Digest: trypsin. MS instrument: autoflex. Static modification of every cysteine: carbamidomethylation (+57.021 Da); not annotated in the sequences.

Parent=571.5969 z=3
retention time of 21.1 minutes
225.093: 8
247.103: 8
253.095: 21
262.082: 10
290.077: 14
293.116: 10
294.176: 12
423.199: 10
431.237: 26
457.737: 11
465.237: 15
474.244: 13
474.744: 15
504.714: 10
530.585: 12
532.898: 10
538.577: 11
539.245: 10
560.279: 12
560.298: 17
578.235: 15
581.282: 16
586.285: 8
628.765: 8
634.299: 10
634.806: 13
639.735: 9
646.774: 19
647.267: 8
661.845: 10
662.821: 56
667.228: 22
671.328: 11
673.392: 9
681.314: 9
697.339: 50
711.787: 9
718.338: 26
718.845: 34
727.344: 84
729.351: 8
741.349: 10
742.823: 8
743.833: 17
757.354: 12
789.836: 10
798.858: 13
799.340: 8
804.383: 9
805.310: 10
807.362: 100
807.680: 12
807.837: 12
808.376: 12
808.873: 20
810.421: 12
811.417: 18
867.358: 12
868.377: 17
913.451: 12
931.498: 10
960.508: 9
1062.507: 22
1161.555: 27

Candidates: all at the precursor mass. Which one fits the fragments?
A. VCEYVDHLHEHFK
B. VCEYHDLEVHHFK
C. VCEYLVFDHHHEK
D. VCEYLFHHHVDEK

(A)
Match counts for b and y ions: 10 for A, 5 for B, 3 for C and 3 for D.

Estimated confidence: confident, 99%
Annotated peaks: 262.082 [int. CE-CO]; 290.077 [int. CE]; 294.176 [y_2+]; 431.237 [y_3+]; 465.237 [y_7-H2O++]; 474.244 [y_7++]; 474.744 [y_7++ isotope]; 538.577 [y_12+++]; 560.279 [y_4+]; 662.821 [y_10++]; 697.339 [y_5+]; 718.338 [y_11-H2O++]; 718.845 [y_11-H2O++ isotope]; 727.344 [y_11++]; 807.362 [y_12++]; 810.421 [y_6+]; 1062.507 [y_8+]